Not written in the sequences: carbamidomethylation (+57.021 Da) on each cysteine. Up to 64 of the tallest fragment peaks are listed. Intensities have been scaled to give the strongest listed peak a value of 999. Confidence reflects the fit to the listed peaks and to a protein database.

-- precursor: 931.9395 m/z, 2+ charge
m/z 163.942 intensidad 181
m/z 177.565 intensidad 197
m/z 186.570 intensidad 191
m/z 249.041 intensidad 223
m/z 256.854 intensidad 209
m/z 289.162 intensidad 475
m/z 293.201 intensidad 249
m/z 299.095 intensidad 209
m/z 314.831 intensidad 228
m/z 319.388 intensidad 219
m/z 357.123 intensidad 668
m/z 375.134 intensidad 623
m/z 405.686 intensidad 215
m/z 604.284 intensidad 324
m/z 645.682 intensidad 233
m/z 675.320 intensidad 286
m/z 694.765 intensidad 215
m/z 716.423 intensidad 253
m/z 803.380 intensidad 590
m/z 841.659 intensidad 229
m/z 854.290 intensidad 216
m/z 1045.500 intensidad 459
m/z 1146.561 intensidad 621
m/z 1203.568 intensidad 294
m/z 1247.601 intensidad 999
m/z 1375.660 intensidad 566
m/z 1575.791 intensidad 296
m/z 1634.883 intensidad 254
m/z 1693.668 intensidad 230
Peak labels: 289.162 = y2 | 604.284 = y4 | 675.320 = y5 | 803.380 = y6 | 1045.500 = y8 | 1146.561 = y9 | 1247.601 = y10 | 1375.660 = y11 | 375.134 = b3 | 357.123 = b3-H2O
Proposed peptide: [Acetyl]-MNSLQTTIEQAWENR [0.99]
Mods: acetylation on the N-terminus | Elemental formula: C78H123N23O28S | Monoisotopic mass: 1861.8629 Da | Precursor error: +0.9 ppm | Matched intensity: 56% | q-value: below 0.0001 | Organism: Flavobacterium johnsoniae | Order taken from the database: M1-S3, I8-E9, W12-E13, N14-R15

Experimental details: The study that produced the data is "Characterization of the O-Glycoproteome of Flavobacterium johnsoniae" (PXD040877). Species of origin: Flavobacterium johnsoniae UW101. Recorded for this sample: strain: UW101; extract: SDS-PAGE gel bands, trypsin digest. Proteins were cut into peptides with trypsin. Instrument = Orbitrap Fusion Lumos.